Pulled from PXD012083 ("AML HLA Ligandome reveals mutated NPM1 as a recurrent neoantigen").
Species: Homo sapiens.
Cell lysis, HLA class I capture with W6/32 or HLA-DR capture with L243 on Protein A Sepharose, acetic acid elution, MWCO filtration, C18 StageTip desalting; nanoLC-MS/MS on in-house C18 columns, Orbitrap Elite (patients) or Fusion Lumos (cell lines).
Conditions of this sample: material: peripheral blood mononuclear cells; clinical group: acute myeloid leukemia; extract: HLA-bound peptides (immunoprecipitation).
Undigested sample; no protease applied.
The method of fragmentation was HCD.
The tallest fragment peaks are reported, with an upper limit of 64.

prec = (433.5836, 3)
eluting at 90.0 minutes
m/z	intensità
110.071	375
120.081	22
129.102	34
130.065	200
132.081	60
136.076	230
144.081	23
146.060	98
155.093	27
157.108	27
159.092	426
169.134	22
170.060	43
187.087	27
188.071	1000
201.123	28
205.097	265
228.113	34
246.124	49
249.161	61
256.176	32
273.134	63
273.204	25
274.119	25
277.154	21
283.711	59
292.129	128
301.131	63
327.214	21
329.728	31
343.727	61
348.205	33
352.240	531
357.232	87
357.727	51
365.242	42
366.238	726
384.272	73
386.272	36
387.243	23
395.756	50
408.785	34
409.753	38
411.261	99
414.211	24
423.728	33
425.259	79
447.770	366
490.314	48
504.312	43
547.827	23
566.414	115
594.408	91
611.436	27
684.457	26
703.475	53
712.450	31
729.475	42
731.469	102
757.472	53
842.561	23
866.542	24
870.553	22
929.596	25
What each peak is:
205.097,y1 +W
292.129,y2 +S
256.176,b2 +RV
384.272,b3 +K
594.408,b5 +PL
731.469,b6 +H
366.238,b6^2
447.770,b7^2 +Y
504.312,b8^2 +I
547.827,b9^2 +S
187.087,y1-H2O
274.119,y2-H2O
357.232,b6-H2O^2
357.727,b6-NH3^2
566.414,a5
703.475,a6
201.123,internal IS
249.161,internal YI-CO
273.134,internal HY-CO
277.154,internal YI
301.131,internal HY
348.205,internal PLH
414.211,internal LHY
110.071,imm(H)
136.076,imm(Y)
159.092,imm(W)
Sequence: RVKPLHYISW
Confidence: secure
Modifications: none; Formula: C63H95N17O13; Calculated monoisotopic mass: 1297.7295 Da; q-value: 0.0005; From protein: Nardilysin (NRDC, O43847); Position in protein: 454-463; Measured neutral mass: 1297.729 Da; Residues the ladder does not order: R1-V2, P4-L5